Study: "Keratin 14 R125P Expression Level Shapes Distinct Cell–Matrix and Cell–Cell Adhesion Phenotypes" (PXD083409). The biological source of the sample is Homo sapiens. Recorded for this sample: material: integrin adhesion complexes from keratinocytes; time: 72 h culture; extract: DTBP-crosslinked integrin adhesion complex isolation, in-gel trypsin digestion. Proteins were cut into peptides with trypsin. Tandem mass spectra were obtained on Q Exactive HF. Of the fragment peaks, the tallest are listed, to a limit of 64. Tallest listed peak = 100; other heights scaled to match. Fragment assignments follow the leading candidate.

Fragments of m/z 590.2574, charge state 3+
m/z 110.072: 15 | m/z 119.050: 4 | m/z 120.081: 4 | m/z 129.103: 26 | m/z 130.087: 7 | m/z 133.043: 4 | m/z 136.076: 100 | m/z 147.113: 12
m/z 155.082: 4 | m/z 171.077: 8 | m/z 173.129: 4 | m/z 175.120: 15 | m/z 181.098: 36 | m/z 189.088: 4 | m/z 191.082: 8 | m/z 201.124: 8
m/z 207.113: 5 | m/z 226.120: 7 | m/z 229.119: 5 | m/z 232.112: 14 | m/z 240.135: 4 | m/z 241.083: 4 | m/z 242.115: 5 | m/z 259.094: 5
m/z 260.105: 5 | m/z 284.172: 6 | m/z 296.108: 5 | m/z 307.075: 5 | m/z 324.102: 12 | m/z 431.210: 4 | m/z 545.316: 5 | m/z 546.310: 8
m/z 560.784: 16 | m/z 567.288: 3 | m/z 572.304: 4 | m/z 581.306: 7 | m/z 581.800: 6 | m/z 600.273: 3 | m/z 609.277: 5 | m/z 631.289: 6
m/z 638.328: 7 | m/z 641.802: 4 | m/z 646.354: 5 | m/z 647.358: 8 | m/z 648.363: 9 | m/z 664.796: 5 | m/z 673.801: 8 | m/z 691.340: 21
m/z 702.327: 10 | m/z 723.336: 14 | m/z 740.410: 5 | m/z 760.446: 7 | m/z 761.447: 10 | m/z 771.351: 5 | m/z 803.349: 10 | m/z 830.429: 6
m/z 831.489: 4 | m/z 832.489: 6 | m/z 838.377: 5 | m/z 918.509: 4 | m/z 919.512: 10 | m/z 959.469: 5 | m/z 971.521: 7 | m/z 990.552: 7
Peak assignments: 110.07 (immonium H), 129.10 (y1-H2O), 130.09 (y1-NH3), 133.04 (immonium C(cam)), 136.08 (immonium Y), 147.11 (y1), 284.17 (y2), 296.11 (a2), 324.10 (b2), 431.21 (y3), 567.29 (y5-CH4SO), 600.27 (y10-H2O++), 609.28 (y10++), 631.29 (y5), 638.33 (y6-CH4SO), 641.80 (y11-CH4SO++), 664.80 (y11-H2O++), 673.80 (y11++), 691.34 (y12-CH4SO++), 702.33 (y6), 723.34 (y12++), 771.35 (y13-CH4SO++), 803.35 (y13++), 830.43 (y7), 959.47 (y8)
Best candidate: YC[+57.0215]VEEEEKAAEM[+15.9949]HK (99%)
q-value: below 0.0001 | Protein's organism: Homo sapiens | Neutral mass: 1767.750 Da | Stretches of unproven order: A10-E11